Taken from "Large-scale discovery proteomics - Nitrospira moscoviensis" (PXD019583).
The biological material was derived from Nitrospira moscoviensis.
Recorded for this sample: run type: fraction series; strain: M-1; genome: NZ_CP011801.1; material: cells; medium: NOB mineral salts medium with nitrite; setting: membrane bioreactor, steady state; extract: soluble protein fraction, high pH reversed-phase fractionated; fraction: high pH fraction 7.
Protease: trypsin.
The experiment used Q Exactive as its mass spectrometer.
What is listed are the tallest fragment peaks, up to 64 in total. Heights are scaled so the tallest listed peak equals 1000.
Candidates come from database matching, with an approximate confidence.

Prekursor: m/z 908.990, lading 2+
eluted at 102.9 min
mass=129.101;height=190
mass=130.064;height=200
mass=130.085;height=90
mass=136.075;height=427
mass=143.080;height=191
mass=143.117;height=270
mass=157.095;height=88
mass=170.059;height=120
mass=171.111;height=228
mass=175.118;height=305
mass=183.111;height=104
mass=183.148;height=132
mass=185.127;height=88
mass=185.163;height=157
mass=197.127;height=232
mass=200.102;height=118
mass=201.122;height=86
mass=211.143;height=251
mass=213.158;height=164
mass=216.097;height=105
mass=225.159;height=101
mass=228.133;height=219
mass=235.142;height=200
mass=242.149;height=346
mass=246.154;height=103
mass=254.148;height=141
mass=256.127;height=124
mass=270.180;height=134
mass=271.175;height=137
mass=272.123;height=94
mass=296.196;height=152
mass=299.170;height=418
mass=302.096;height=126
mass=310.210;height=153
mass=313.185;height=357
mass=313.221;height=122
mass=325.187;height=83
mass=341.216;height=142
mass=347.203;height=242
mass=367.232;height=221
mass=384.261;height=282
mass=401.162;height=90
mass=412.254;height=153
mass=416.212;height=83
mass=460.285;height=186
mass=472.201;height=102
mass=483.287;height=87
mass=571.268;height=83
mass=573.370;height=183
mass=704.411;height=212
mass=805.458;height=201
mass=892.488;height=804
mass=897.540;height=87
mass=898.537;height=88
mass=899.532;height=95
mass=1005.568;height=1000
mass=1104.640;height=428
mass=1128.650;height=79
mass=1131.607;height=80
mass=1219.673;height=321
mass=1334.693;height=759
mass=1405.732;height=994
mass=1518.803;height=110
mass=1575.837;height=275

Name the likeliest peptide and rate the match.
AAVGLADDVLSTMLLTAR (confidence 99%)

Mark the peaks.
1005.568: y9
1405.732: y13
892.488: y8
1334.693: y12
1104.640: y10
299.170: b4
242.149: b3
1219.673: y11
175.118: y1
384.261: a5
1575.837: y15
143.117: internal AV-CO
347.203: y3
171.111: internal AV
228.133: internal AVG
704.411: y6
805.458: y7
143.080: b2
129.101: internal VG-CO
460.285: y4
573.370: y5
213.158: internal VL
185.163: internal VL-CO
412.254: b5
341.216: internal AVGL
271.175: a4
270.180: internal VGL
302.096: internal ADD
1518.803: y14
183.111: internal LS-H2O
246.154: y2
401.162: internal ADDV
157.095: internal VG
185.127: internal LA
483.287: b6
201.122: internal LS

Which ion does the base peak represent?
m/z 1005.568 corresponds to y9, i.e. the last 9 residues (LSTMLLTAR), charge 1+.